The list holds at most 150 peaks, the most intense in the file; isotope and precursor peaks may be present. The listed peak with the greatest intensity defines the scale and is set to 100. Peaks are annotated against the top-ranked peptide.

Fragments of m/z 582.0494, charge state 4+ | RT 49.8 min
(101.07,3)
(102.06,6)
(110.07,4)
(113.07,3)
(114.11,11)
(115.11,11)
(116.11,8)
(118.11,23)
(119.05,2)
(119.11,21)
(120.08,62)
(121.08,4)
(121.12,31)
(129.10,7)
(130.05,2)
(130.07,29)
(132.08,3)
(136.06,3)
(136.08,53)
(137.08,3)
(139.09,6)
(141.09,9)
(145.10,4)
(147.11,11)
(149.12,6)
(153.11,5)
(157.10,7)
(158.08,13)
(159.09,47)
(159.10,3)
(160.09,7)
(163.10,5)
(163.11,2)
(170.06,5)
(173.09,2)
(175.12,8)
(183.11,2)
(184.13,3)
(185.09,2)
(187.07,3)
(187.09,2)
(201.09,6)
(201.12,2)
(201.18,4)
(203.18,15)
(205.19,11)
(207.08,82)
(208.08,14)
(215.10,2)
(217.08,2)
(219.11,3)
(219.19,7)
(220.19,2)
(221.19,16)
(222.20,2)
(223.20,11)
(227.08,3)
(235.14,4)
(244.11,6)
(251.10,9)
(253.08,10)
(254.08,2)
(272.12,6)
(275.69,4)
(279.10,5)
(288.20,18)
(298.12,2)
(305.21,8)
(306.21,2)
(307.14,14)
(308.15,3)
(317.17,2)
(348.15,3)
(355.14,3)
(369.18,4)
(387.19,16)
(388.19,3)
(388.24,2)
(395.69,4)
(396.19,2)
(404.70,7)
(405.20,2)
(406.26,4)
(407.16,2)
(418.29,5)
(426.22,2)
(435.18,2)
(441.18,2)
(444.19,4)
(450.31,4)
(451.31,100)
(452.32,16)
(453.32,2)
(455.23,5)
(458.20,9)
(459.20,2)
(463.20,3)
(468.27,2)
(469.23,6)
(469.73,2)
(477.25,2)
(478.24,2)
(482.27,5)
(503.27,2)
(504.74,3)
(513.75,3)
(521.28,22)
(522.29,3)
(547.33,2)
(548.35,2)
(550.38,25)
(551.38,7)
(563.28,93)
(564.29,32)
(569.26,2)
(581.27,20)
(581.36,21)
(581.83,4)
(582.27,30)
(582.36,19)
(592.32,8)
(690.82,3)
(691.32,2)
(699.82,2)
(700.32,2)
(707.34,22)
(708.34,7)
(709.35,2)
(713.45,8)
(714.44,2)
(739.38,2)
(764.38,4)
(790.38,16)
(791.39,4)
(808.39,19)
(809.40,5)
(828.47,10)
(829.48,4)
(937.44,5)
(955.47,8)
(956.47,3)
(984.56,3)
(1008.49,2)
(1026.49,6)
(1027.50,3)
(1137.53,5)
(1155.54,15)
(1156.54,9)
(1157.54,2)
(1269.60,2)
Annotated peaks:
451.31	y1
136.08	immonium Y
159.09	immonium W
121.12	tag reporter
550.38	y2
118.11	tag reporter
521.28	b2
707.34	b4
119.11	tag reporter
808.39	b5
790.38	b5-H2O
452.32	y1 iso1
1155.54	b8
115.11	tag reporter
114.11	tag reporter
828.47	y4
1156.54	b8 iso1
116.11	tag reporter
713.45	y3
592.32	b3
955.47	b6
708.34	b4 iso1
551.38	y2 iso1
1026.49	b7
272.12	internal GVD
102.06	immonium E
1137.53	b8-H2O
809.40	b5 iso1
937.44	b6-H2O
275.69	y2^2
406.26	b1
829.48	y4 iso1
984.56	y6
1027.50	b7 iso1
956.47	b6 iso1
348.15	internal FAE
137.08	immonium Y iso1
522.29	b2 iso1
714.44	y3 iso1
503.27	b2-H2O
453.32	y1 iso2
1157.54	b8 iso2
709.35	b4 iso2
435.18	internal ADTF
1008.49	b7-H2O
Match: (+304.21)-TDADTFAEWGVDYVK(+304.21), very high
Cleavages seen: 13 of 14
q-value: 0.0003
Protein match: Alpha-galactosidase (C7M84_008819, A0A3R7M4M2)
Protein's organism: Penaeus vannamei
Residues whose order the peaks leave open: G10-V11

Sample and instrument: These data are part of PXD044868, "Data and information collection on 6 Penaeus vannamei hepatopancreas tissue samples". Sample from Penaeus vannamei. Sample details: material: hepatopancreas; treatment: white spot syndrome virus infection; time: 12 h post infection. Enzyme used for proteolysis: trypsin. Measured on Q Exactive HF.